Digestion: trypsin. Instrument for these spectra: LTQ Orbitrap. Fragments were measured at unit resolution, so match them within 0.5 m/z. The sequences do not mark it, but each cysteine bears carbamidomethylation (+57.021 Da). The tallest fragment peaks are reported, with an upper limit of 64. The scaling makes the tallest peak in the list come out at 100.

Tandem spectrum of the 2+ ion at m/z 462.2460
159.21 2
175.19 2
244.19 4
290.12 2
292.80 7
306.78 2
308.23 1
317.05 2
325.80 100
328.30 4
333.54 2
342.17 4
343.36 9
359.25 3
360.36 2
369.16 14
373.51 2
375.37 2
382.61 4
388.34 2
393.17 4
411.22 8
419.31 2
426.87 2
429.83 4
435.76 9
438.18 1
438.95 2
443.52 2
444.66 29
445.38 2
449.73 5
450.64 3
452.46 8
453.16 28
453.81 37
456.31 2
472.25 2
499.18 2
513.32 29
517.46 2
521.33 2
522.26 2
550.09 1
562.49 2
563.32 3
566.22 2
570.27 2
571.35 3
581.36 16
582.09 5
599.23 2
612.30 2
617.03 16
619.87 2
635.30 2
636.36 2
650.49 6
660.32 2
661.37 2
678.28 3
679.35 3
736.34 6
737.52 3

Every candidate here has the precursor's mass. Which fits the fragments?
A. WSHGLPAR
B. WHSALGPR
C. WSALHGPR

A, i.e. WSHGLPAR. Matched b and y ion counts: 12 for A, 6 for B and 7 for C.

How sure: almost certain, 99%
Interpreted peaks:
* 343.36 = y3 +PAR
* 456.31 = y4 +L
* 513.32 = y5 +G
* 325.80 = y6(2+) +H
* 369.16 = y7(2+) +S
* 411.22 = b3 +WSH
* 581.36 = b5 +GL
* 678.28 = b6 +P
* 393.17 = b3-H2O
* 563.32 = b5-H2O
* 453.16 = precursor-H2O(2+)